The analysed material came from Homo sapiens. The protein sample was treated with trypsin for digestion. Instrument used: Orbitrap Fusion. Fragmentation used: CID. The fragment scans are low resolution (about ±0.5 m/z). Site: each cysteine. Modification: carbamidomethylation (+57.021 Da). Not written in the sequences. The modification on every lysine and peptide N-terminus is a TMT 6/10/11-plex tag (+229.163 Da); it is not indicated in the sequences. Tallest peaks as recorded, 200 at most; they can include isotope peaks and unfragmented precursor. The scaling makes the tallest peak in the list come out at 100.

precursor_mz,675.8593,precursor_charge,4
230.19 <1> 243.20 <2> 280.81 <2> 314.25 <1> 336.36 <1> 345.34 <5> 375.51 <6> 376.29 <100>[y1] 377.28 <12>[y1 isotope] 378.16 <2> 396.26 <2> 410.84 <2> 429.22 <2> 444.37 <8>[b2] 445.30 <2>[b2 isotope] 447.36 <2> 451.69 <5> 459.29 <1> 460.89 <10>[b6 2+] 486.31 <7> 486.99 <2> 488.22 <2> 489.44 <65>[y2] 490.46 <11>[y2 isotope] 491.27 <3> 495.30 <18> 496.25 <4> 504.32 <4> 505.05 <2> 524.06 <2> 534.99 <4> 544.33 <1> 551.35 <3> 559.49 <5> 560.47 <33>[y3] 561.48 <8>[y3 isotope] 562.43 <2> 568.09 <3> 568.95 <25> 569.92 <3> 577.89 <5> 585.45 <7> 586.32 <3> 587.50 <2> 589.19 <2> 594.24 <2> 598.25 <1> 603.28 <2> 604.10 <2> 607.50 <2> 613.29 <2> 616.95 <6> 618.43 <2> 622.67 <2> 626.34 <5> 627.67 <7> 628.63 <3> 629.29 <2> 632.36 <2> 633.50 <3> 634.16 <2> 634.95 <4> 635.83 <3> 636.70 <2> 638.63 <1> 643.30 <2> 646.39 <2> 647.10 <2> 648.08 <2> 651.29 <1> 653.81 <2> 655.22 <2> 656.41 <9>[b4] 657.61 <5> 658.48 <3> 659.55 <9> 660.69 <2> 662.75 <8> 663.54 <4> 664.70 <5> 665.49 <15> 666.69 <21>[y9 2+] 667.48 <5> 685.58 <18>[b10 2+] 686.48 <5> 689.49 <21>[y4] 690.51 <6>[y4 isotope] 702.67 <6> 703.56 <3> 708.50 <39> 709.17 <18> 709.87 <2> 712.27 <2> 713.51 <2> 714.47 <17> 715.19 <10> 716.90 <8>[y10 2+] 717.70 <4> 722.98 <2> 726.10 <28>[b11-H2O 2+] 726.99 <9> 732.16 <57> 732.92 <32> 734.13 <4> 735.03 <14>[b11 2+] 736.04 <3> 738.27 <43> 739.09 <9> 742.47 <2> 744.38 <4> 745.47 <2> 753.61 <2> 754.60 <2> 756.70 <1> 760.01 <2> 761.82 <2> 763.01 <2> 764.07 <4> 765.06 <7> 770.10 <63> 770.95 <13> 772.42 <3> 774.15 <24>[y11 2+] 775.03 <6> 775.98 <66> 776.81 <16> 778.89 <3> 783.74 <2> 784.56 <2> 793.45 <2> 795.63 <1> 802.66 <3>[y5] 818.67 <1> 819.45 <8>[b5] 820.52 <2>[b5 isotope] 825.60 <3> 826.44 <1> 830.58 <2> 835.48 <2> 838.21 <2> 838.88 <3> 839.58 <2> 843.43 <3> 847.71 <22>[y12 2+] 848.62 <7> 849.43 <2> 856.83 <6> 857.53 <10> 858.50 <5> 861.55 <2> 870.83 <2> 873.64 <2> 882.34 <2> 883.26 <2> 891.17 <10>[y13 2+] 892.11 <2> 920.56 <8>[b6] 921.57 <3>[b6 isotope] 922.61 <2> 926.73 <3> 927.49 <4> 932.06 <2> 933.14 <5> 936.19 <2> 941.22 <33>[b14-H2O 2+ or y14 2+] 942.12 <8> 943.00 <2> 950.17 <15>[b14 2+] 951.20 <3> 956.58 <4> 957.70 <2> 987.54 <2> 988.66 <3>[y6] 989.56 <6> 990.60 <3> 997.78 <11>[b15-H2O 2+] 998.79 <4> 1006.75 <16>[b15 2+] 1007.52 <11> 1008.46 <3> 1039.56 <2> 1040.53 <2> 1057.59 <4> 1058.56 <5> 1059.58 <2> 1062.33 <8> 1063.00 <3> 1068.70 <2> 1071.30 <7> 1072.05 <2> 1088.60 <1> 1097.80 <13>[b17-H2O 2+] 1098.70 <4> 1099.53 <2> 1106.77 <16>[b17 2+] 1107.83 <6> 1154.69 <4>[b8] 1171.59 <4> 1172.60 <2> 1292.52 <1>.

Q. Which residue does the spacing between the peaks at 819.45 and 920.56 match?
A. It works out to 101.11, which fits threonine (T) (residue mass 101.05).

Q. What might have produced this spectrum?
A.
1) TIPDYTSFNTVDEWLEAIK 99%